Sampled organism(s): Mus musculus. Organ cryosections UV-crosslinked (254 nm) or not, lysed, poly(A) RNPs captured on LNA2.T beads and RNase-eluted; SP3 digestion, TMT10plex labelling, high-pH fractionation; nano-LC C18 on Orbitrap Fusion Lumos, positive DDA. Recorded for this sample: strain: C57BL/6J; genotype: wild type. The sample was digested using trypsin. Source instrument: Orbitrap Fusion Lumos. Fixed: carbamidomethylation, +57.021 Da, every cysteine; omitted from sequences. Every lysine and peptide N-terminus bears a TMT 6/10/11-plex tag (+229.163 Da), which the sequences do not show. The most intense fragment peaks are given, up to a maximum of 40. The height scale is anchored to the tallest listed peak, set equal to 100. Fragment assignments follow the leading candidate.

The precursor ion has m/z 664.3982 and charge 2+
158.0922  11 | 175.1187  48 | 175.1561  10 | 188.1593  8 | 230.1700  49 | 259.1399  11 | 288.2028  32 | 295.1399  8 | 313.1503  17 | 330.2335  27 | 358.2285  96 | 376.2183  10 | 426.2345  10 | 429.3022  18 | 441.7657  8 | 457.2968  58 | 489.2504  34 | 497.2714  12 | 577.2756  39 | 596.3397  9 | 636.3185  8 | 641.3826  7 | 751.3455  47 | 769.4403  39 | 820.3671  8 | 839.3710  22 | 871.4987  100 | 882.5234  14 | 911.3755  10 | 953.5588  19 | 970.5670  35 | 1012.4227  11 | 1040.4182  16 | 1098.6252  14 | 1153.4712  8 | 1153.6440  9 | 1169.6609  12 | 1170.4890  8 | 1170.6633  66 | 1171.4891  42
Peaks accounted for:
y1 +R 175.12
y8 871.50
y9 +V 970.57
b1 +Q 358.23
b2 +V 457.30
b4 +PS 641.38
b5 +Q 769.44
b6 +I 882.52
b7 +A 953.56
y1-NH3 158.09
y2-NH3 259.14
a1 330.23
a2 429.30
PSQ-H2O internal 295.14
PSQ internal 313.15
PSQI internal 426.23
PSQIA internal 497.27
PSQIAV internal 596.34
cleaved tag 230.17
ID: QVPSQIAVTR 0.99
Monoisotopic mass: 1326.7822 Da
Error: -0.3 ppm
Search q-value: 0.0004
Protein: Leucine-rich PPR motif-containing protein, mitochondrial (Lrpprc, Q6PB66)
Species: Mus musculus
Order taken from the database: P3-S4, V8-T9